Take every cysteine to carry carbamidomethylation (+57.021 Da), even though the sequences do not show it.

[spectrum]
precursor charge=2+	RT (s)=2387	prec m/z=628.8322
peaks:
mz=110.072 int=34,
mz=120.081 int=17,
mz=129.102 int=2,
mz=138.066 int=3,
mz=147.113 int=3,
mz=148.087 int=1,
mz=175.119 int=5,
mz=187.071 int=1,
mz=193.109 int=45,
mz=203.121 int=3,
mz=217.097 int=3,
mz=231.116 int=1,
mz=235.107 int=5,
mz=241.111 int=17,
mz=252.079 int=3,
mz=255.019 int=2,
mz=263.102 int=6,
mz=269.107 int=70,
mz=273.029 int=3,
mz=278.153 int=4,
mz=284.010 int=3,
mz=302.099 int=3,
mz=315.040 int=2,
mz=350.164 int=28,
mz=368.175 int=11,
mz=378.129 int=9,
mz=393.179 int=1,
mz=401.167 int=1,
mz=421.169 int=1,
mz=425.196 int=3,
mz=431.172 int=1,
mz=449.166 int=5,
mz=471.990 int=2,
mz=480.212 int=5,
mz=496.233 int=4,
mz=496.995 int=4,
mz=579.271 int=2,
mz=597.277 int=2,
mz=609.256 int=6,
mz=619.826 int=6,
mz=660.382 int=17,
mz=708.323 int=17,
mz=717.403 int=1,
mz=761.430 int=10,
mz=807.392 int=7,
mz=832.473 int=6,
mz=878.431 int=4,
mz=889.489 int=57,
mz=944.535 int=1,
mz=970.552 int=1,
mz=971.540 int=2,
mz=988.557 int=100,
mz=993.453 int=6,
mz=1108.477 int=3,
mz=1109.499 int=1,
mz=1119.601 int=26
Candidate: HMVGATPFAVAR
Estimated probability: 0.99
Formula: C56H89N17O14S
Calculated monoisotopic mass: 1255.6496 Da
Share of listed intensity explained: 71%
Bond coverage: 7 of 11
Taxon: Homo sapiens
Observed mass: 1255.650 Da
Matched peaks: 988.557 -> y10, 269.107 -> b2, 889.489 -> y9, 110.072 -> immonium H, 350.164 -> b3-H2O, 1119.601 -> y11, 120.081 -> immonium F, 241.111 -> a2, 660.382 -> y6, 368.175 -> b3, 761.430 -> y7, 619.826 -> p-H2O^2, 832.473 -> y8, 175.119 -> y1, 496.233 -> b5, 203.121 -> internal-MV-CO, 425.196 -> b4, 597.277 -> b6, 579.271 -> b6-H2O, 231.116 -> internal-MV, 970.552 -> y10-H2O

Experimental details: The origin of the sample is Homo sapiens. The fragmentation method was HCD.